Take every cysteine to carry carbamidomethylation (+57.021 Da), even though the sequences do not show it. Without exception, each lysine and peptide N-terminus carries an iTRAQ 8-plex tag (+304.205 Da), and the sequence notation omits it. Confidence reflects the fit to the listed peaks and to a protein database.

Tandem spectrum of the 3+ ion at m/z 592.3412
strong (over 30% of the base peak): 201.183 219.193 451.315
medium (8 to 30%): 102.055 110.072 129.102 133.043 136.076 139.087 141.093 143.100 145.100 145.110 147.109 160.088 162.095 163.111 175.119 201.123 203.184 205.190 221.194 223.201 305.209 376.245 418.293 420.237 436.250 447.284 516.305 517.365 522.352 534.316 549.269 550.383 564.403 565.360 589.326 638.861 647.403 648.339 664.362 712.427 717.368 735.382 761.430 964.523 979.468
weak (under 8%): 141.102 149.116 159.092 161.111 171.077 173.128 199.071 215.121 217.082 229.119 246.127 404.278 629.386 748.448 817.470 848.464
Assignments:
m/z 451.32: y1+ +K
m/z 565.36: y2+ +N
m/z 712.43: y3+ +F
m/z 376.25: b1+ +A
m/z 447.28: b2+ +A
m/z 534.32: b3+ +S
m/z 647.40: b4+ +I
m/z 748.45: b5+ +T
m/z 964.52: b7+ +SE
m/z 516.31: b3-H2O+
m/z 629.39: b4-H2O+
m/z 817.47: b6-H2O+
m/z 102.06: imm(E)
m/z 305.21: tag ion
Peptide candidates:
* AASITSEVFNK | 99%
Molecular formula: C65[13C]14H131N19[15N]2O24 | Monoisotopic mass: 1774.0086 Da | Bond coverage: 9 of 10 | Source protein: FACT complex subunit SPT16 (SUPT16H, Q9Y5B9) | Position in protein: 186-196 | Protein's organism: Homo sapiens

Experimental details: Organism(s): Homo sapiens. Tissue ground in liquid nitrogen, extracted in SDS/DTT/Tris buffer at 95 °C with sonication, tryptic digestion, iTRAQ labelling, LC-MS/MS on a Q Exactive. Recorded for this sample: material: uterosacral ligament connective tissue. Protein digestion was performed with trypsin. The peptides were measured on Q Exactive.